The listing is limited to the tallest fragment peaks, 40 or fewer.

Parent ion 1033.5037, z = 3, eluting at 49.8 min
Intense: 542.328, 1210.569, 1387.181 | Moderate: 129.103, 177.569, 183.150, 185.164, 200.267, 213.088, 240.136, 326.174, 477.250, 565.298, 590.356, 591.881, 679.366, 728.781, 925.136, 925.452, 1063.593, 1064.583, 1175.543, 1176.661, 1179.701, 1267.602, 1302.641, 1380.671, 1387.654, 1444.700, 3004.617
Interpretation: LPDPAAIAEQ[Deamidated]EEIGDRSSEFAFAFDLMK
Posterior probability: 20%
Lower-ranked matches: LPDPAAIAEQEEIGDRSSEFAFAFDLMK with an M+1 precursor (20%); another sequence or form (60%)
Neutral mass: 3097.489 Da
Annotated peaks under the best match:
1175.543: y20 2+
1267.602: y22 2+
1387.181: y25 2+
326.174: b3
565.298: b6
129.103: y1-H2O
925.452: y8-NH3
183.150: a2
240.136: internal PAA

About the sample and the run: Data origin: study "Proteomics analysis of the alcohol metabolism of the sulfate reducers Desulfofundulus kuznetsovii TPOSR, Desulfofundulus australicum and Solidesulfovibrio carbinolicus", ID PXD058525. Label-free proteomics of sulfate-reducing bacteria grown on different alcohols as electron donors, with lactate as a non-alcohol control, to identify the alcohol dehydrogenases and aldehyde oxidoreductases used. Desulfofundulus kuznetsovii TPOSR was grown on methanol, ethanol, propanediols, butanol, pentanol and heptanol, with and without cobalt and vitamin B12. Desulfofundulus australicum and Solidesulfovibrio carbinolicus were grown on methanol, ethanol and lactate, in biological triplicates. Recorded for this sample: material: cells; genotype: wild type; treatment: electron donor: methanol; dose: 20 mM; medium: sulfate basal medium with cobalt and vitamin B12; time: mid-exponential phase. The sample was digested using trypsin. Data were collected with HCD fragmentation on Orbitrap Exploris 480.